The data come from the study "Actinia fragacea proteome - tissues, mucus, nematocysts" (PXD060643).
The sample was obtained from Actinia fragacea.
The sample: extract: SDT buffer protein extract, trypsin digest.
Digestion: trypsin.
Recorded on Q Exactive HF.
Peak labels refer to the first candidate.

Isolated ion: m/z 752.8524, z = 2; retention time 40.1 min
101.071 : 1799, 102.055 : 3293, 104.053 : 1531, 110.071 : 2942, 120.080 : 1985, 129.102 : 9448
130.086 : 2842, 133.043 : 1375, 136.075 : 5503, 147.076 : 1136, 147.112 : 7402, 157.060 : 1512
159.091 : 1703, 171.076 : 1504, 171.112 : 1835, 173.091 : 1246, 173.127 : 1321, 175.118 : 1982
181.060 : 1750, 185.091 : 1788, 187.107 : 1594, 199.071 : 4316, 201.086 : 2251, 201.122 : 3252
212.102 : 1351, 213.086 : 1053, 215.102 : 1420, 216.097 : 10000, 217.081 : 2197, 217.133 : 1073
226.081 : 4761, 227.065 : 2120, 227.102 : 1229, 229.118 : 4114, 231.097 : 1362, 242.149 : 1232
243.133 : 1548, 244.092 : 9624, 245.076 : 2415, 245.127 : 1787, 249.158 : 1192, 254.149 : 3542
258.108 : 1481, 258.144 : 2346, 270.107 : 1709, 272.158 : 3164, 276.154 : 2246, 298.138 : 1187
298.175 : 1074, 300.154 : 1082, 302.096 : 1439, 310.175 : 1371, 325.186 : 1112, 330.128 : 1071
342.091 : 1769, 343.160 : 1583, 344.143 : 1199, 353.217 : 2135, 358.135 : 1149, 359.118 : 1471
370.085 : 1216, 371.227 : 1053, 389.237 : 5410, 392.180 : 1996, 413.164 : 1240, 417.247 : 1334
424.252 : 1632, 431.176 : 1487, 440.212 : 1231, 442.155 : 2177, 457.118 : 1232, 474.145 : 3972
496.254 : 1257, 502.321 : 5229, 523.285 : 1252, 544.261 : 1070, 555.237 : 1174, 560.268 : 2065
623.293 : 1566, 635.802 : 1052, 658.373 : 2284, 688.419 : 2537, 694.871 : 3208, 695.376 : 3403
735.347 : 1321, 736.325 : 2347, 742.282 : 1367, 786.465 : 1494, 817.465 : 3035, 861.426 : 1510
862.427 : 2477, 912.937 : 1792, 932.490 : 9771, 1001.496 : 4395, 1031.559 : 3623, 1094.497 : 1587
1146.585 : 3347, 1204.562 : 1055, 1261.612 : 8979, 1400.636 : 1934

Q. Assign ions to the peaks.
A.
- a2, 216.097
- y8, 932.490
- b2, 244.092
- y1-H2O, 129.102
- y11, 1261.612
- y1, 147.112
- y3, 389.237
- y4, 502.321
- b2-H2O, 226.081
- b4, 474.145
- y9, 1031.559
- y10, 1146.585
- imm E, 102.055
- y7, 817.465
- y1-NH3, 130.086
- y6, 688.419
- y2-H2O, 258.144
- y2, 276.154
- b2-NH3, 227.065
- b3-NH3, 342.091
- int. VDES, 431.176
- b3, 359.118
- b4-NH3, 457.118
- int. VDE, 344.143
- int. DDV, 330.128
- y3-H2O, 371.227

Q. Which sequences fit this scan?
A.
1. NEDDVDESVILEK 0.99

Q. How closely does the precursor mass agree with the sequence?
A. The calculated m/z equals 752.8543; accordingly, the error equals -2.5 ppm.